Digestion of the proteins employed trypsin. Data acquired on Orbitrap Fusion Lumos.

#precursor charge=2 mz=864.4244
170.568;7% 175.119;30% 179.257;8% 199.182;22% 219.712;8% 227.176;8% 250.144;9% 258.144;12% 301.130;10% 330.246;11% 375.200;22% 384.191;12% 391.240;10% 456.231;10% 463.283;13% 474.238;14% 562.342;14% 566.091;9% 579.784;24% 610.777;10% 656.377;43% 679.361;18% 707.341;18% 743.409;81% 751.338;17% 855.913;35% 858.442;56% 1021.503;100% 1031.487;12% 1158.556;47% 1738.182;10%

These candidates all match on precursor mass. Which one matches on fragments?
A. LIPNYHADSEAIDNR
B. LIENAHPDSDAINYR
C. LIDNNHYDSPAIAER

C fits best. b and y ions matched in the spectrum: 3 for A, 3 for B and 11 for C.

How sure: confident, 99%
Matched peaks: 175.119 y1; 199.182 a2; 227.176 b2; 301.130 int. HY; 375.200 y3; 579.784 y10^2+; 656.377 y6; 707.341 b6; 743.409 y7; 751.338 y13^2+; 855.913 precursor-NH3^2+; 858.442 y8; 1021.503 y9; 1158.556 y10